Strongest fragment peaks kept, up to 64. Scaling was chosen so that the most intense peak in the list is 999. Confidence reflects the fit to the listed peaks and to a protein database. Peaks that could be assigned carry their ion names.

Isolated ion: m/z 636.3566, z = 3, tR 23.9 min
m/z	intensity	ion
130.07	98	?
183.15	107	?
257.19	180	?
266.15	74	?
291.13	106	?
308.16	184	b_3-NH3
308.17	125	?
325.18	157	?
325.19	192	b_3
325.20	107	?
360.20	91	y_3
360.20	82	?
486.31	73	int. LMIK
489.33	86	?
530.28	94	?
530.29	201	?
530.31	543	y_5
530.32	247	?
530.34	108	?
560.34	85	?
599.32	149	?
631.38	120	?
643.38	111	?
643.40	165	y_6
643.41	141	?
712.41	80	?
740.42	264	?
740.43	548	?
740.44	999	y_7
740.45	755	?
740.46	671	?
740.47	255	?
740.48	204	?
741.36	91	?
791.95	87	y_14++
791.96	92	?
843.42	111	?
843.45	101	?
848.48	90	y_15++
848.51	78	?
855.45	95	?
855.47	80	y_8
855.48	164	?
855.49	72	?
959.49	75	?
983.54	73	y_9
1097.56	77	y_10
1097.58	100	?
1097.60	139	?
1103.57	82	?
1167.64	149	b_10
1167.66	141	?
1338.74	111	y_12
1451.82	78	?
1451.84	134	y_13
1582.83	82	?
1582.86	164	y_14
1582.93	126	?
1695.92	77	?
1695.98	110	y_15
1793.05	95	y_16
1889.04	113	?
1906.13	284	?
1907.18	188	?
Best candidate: NPLMIKINQDPLGIQGR
How sure: 99%
Competing matches: nothing close
Modifications: none | Monoisotopic mass: 1906.0459 Da | Precursor mass error: +1.1 ppm | Explained intensity: 31% | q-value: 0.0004 | Taxon: Homo sapiens | Observed mass: 1906.048 Da | Order taken from the database: K6-I7, G13-I14, Q15-R17

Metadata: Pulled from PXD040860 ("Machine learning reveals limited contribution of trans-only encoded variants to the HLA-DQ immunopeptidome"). Biological source: Homo sapiens. These peptides were analyzed without prior protease digestion. Instrument for these spectra: TripleTOF 5600.